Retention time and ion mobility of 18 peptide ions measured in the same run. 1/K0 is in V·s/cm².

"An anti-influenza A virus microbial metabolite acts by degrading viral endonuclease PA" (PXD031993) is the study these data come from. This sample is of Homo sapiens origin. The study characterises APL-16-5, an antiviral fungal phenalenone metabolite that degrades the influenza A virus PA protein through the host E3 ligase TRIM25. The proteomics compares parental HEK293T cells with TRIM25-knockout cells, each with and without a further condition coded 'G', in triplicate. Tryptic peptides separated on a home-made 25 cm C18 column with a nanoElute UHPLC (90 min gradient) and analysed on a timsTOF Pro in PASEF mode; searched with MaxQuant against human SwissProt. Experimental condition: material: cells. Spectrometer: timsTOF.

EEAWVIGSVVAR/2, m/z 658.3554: 58.3 min, 1/K0 0.965
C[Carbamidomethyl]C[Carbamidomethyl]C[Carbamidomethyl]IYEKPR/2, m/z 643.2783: 9.8 min, 1/K0 0.978
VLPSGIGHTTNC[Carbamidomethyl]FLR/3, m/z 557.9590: 41.5 min, 1/K0 0.848
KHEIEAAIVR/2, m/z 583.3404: 12.2 min, 1/K0 0.906
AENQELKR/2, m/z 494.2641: 6.8 min, 1/K0 0.836
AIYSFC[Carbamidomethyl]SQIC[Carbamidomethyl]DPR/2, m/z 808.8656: 46.4 min, 1/K0 1.083
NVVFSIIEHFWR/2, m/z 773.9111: 86.9 min, 1/K0 1.055
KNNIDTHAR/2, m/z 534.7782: 2.6 min, 1/K0 0.858
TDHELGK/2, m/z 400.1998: 4.3 min, 1/K0 0.780
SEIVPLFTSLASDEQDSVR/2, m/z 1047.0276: 77.0 min, 1/K0 1.238
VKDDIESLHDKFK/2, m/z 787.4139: 20.4 min, 1/K0 1.004
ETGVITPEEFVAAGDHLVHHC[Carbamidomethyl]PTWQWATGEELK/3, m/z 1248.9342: 77.4 min, 1/K0 1.313
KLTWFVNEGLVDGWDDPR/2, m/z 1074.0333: 73.8 min, 1/K0 1.233
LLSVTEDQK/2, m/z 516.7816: 20.4 min, 1/K0 0.871
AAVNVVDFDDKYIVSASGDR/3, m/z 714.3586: 53.6 min, 1/K0 0.982
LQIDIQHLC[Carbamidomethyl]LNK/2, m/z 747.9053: 53.6 min, 1/K0 1.048
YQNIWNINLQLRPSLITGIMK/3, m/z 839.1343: 83.1 min, 1/K0 0.983
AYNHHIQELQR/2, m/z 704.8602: 8.6 min, 1/K0 1.020